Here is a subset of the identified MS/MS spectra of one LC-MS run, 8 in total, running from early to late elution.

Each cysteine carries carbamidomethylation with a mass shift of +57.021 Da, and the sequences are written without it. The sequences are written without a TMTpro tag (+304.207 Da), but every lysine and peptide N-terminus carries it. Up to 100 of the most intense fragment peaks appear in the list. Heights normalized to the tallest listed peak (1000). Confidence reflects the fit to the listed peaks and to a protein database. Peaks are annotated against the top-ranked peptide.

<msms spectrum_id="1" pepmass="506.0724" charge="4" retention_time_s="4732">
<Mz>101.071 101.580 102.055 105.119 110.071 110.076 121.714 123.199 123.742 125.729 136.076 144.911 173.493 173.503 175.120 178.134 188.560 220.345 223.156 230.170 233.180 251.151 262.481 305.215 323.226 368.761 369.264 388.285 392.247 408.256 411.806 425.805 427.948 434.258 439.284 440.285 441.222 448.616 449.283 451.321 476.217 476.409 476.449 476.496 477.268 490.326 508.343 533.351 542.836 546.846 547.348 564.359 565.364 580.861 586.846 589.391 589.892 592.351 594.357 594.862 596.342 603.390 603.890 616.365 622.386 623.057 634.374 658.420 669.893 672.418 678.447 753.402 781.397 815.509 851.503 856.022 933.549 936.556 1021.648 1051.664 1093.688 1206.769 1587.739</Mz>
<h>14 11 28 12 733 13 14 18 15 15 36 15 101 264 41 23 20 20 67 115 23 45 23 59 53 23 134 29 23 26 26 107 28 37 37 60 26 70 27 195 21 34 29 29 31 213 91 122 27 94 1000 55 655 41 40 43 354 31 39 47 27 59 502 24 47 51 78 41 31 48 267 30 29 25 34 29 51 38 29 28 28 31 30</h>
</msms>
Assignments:
ion	m/z
Imm-E	102.055
Imm-H	110.071
internal-IH-CO	223.156
internal-IH	251.151
intact tag	305.215
b1^2	369.264
y5^2	408.256
b2^2	425.805
b6^3	448.616
y1	451.321
b3^2	490.326
y2	508.343
b4^2	547.348
y3	565.364
b5^2	603.890
y9-NH3^2	634.374
b6^2	672.418
y4	678.447
y5	815.509
b4	1093.688
b5	1206.769
Proposed sequence: KIENIHIGGK (very strong, 99%)
PTMs: only the fixed ones
Formula: C73[13C]21H160N18[15N]6O23
Precursor error: -0.5 ppm
Protein: AP-3 complex subunit beta-1 (Ap3b1, Q9Z1T1)
Location: 924-933
Observed mass: 2020.260 Da

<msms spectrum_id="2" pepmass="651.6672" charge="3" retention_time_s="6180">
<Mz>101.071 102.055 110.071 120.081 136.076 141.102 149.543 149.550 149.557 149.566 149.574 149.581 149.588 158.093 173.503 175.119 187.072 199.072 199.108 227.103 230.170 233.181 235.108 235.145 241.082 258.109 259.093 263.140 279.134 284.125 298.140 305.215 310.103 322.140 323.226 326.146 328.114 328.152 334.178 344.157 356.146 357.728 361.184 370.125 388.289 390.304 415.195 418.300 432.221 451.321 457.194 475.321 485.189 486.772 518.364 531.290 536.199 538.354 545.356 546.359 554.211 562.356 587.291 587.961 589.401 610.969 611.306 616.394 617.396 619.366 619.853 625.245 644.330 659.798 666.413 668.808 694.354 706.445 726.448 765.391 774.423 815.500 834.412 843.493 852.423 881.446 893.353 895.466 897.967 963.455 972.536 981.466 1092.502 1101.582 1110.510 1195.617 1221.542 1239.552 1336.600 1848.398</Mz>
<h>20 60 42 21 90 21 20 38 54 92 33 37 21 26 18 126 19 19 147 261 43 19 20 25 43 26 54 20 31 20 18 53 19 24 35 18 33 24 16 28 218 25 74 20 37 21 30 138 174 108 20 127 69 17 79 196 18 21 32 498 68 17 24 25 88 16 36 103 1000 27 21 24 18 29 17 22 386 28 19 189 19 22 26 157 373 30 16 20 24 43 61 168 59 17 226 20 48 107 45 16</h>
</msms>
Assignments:
ion	m/z
Imm-E	102.055
Imm-Y	136.076
y1-NH3	158.093
y1	175.119
internal-GE	187.072
internal-PE-CO	199.108
internal-PE	227.103
internal-AY	235.108
internal-YV-CO	235.145
internal-EE-H2O	241.082
internal-AGE	258.109
internal-EE	259.093
internal-YV	263.140
internal-APE	298.140
intact tag	305.215
internal-SAY	322.140
internal-AYV	334.178
y3-NH3	344.157
internal-PEE	356.146
y3	361.184
a1	390.304
y4-NH3	415.195
b1	418.300
y4	432.221
b2	475.321
internal-PEEE	485.189
a3	518.364
y5	531.290
b3	546.359
a4	589.401
b4	617.396
y12-H2O^2	659.798
y12^2	668.808
y6	694.354
y7	765.391
a6	815.500
y8-H2O	834.412
b6	843.493
y8	852.423
y9-H2O	963.455
b7	972.536
y9	981.466
y10-H2O	1092.502
b8	1101.582
y10	1110.510
y11-H2O	1221.542
y11	1239.552
y12	1336.600
Proposed sequence: LGAAPEEESAYVAGER (very strong, 99%)
PTMs: only the fixed ones
Formula: C78[13C]7H134N20[15N]2O30
Precursor error: -0.7 ppm
Protein: NSFL1 cofactor p47 (Nsfl1c, Q9CZ44)
Location: 157-172
Observed mass: 1951.980 Da

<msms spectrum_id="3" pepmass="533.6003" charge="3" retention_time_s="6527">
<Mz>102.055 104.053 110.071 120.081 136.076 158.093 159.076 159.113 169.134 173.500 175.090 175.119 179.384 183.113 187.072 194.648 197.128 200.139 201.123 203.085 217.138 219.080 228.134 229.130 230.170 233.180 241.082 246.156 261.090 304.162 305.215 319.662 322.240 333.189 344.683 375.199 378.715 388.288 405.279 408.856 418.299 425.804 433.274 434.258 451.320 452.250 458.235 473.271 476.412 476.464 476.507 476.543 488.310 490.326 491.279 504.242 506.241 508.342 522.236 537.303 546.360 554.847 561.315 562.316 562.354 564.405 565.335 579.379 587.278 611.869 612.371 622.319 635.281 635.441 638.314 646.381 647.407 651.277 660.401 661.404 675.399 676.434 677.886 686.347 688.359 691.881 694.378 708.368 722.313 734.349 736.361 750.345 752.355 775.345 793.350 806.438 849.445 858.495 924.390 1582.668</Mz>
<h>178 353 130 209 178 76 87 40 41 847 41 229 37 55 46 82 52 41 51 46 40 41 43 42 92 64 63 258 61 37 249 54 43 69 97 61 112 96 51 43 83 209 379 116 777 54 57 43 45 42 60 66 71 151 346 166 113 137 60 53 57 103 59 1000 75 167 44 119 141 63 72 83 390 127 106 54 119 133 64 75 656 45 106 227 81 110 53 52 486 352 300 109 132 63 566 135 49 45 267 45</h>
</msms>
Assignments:
ion	m/z
Imm-E	102.055
Imm-M	104.053
y1-NH3	158.093
y1	175.119
y2-NH3	229.130
y2	246.156
intact tag	305.215
y3	375.199
a1	405.279
b1	433.274
y4	504.242
b2	562.316
y5	635.281
a3	647.407
b3	675.399
y6	722.313
y7-H2O	775.345
y7	793.350
b4	806.438
y8	924.390
Proposed sequence: QELMASMEEAR (very strong, 99%)
PTMs: only the fixed ones
Formula: C59[13C]7H112N16[15N]2O23S2
Precursor error: +1.6 ppm
Protein: Plectin (Plec, Q9QXS1)
Location: 2691-2701
Observed mass: 1597.779 Da

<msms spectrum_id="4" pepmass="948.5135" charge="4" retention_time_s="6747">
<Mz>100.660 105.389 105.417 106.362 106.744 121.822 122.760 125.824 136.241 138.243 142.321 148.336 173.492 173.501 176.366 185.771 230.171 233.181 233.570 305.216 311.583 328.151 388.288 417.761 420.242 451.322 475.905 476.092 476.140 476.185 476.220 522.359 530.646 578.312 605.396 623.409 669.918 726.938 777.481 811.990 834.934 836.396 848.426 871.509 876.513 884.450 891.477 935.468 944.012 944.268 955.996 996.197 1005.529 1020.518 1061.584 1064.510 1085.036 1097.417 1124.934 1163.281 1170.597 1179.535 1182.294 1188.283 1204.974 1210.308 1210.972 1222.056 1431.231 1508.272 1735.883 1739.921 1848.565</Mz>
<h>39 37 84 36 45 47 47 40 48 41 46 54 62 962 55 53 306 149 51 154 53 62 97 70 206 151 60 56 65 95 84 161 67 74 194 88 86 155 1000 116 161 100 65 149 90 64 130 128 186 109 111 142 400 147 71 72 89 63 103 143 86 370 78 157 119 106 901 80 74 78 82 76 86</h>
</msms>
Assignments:
ion	m/z
intact tag	305.216
b1	420.242
y1	451.322
y2	522.359
b3	578.312
y6^2	605.396
y3	623.409
y7^2	669.918
y8^2	726.938
y5	777.481
y10^2	811.990
b10^2	834.934
b5	836.396
y16^3	871.509
y11^2	876.513
b11^2	891.477
b6	935.468
precursor-H2O^4	944.012
precursor-NH3^4	944.268
b12^2	955.996
b19^3	1005.529
b13^2	1020.518
b7	1064.510
b14^2	1085.036
b8	1179.535
Proposed sequence: DTGEEVEDGKIEEEGLNEKPGTAK (very strong, 99%)
PTMs: only the fixed ones
Formula: C138[13C]28H272N32[15N]8O58
Precursor error: -0.5 ppm
Protein: High mobility group nucleosome-binding domain-containing protein 5 (Hmgn5, Q9JL35)
Location: 143-166
Observed mass: 3790.025 Da

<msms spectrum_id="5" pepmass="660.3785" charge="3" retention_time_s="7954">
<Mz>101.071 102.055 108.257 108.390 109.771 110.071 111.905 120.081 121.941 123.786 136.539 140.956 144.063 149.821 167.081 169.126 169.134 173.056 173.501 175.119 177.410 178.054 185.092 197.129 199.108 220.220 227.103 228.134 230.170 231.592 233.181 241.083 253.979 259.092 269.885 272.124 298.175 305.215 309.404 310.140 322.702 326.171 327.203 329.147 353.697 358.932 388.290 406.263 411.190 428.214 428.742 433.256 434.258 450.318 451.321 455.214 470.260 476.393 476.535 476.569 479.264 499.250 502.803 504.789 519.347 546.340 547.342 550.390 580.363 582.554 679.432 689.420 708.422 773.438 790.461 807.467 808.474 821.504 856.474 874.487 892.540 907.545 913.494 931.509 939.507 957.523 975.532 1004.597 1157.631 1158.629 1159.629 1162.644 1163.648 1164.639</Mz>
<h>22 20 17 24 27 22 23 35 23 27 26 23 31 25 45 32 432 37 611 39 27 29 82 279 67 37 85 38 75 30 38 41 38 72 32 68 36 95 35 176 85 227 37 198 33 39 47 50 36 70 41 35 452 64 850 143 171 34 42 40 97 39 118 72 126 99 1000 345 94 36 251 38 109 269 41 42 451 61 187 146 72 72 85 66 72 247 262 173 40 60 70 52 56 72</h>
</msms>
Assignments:
ion	m/z
Imm-E	102.055
internal-PV-CO	169.134
internal-PV	197.129
internal-TP	199.108
internal-PE	227.103
internal-EE-H2O	241.083
internal-EE	259.092
internal-TPV	298.175
intact tag	305.215
internal-PVE	326.171
a1	406.263
b1	434.258
y1	451.321
internal-PVEE	455.214
y6^2	502.803
a2	519.347
b2	547.342
y2	550.390
y3	679.432
b4	773.438
y4-H2O	790.461
y4	808.474
b5-H2O	856.474
b5	874.487
y5	907.545
b6-H2O	957.523
b6	975.532
y6	1004.597
Proposed sequence: EIPETTPVEEVK (very strong, 99%)
PTMs: only the fixed ones
Formula: C76[13C]14H149N15[15N]4O29
Precursor error: +0.9 ppm
Protein: La-related protein 4 (Larp4, Q8BWW4)
Location: 201-212
Observed mass: 1978.114 Da

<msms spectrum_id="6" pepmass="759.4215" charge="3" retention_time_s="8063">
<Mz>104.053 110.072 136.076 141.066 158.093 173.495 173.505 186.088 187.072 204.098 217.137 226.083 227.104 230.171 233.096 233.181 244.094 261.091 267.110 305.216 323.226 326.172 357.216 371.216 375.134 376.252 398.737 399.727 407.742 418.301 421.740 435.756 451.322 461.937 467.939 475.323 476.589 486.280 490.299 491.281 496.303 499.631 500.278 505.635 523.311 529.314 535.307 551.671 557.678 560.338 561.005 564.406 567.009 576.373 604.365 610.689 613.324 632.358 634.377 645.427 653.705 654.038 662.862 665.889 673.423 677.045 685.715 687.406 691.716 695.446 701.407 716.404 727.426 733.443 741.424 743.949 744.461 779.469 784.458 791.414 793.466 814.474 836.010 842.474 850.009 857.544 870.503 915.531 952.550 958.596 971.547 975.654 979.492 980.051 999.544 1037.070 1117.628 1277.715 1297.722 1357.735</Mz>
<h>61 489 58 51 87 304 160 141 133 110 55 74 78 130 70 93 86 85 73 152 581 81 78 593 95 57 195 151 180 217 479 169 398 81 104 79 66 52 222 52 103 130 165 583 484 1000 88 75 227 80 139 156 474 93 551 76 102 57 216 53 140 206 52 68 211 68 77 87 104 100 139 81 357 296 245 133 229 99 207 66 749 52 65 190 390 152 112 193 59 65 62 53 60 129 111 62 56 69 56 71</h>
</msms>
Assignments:
ion	m/z
Imm-M	104.053
Imm-H	110.072
intact tag	305.216
b5^2	435.756
y1	451.322
b6^2	500.278
b2	535.307
y2	564.406
b8^2	613.324
b3	634.377
b9^2	662.862
y3	695.446
b4	733.443
b11^2	791.414
b5	870.503
y5	952.550
a6	971.547
b6	999.544
y8	1277.715
Proposed sequence: TEVVHEPEVEQMLK (very strong, 99%)
PTMs: only the fixed ones
Formula: C88[13C]14H168N20[15N]4O31S
Precursor error: +2.1 ppm
Protein: Stonin-1 (Ston1, Q8CDJ8)
Location: 358-371
Observed mass: 2275.243 Da

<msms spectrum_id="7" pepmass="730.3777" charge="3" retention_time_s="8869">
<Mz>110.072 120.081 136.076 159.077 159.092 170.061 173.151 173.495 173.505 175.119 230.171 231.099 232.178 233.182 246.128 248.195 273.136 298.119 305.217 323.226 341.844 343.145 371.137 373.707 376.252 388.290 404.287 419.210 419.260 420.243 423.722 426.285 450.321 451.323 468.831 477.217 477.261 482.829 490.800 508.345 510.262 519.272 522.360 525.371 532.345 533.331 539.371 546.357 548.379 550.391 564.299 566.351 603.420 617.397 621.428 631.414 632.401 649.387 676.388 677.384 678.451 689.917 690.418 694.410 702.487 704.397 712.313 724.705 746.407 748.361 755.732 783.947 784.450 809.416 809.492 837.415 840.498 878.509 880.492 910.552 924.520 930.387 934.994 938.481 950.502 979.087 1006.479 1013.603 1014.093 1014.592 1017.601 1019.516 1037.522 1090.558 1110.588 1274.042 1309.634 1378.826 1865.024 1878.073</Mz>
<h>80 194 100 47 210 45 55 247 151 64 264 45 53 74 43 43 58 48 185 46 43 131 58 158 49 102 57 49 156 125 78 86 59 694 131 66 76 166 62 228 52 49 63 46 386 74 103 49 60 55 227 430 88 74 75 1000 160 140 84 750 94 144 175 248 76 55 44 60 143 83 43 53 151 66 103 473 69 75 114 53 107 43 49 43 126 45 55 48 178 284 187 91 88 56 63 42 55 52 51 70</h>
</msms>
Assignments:
ion	m/z
Imm-W	159.092
intact tag	305.217
b1	420.243
y1	451.323
b3	564.299
y2	566.351
a4	649.387
b4	677.384
y3	694.410
precursor-NH3^3	724.705
y10-NH3^2	748.361
a5	809.416
b5	837.415
y4	880.492
b6	950.502
b7-H2O	1019.516
b8-H2O	1090.558
Proposed sequence: DSGICISASNWQDK (very strong, 99%)
PTMs: only the fixed ones
Formula: C81[13C]14H151N21[15N]4O31S
Precursor error: +1.5 ppm
Observed mass: 2188.111 Da
Likely interfering peptide: KGGILADDMGLGK/3 at m/z 729.77, with y2 508.345, y3 621.428, y4 678.451, y5 809.492, y6 924.520, y8 1110.588, b8 1378.826

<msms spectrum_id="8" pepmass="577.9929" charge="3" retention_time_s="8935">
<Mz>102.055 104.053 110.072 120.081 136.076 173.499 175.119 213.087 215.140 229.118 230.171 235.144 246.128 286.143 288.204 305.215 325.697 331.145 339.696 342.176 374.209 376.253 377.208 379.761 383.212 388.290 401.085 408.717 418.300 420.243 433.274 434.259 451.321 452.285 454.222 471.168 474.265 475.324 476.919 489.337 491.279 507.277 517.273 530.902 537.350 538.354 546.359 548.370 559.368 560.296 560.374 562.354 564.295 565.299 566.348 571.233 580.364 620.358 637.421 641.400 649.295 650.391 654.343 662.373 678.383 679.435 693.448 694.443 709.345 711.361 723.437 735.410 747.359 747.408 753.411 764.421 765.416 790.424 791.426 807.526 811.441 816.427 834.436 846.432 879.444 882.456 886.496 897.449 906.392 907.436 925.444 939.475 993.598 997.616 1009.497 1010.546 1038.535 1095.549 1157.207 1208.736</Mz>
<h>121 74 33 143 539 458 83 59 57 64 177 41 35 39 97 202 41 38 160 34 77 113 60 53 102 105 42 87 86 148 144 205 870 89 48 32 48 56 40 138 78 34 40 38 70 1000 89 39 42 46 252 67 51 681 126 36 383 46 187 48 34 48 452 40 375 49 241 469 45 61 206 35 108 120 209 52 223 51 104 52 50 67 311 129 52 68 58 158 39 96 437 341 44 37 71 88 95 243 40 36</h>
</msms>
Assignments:
ion	m/z
Imm-E	102.055
Imm-M	104.053
intact tag	305.215
internal-CLG	331.145
b1	434.259
y1	451.321
y2	538.354
b2	565.299
y3	637.421
a3	650.391
b3	678.383
y4	694.443
b4-H2O	747.408
b4	765.416
y5	807.526
a5	897.449
b5-H2O	907.436
b5	925.444
b6	1038.535
b7	1095.549
Proposed sequence: EMISCLGVSK (very strong, 99%)
PTMs: only the fixed ones
Formula: C62[13C]14H132N14[15N]4O22S2
Precursor error: +0.7 ppm
Protein: DNA repair protein RAD50 (Rad50, P70388)
Location: 139-148
Observed mass: 1730.957 Da

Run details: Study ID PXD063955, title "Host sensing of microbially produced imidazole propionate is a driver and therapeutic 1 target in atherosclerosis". This sample is of Mus musculus origin. The study tests whether the microbial metabolite imidazole propionate (ImP) drives atherosclerosis through the imidazoline-1 receptor in myeloid cells. Mouse bone marrow-derived macrophages and embryonic fibroblasts were treated in vitro with or without ImP (10 µM), with or without the receptor antagonist AGN192403, for 3 h, then analysed by proteomics and phosphoproteomics. The digestion used trypsin. Fragment spectra were generated by HCD and measured on Orbitrap Fusion.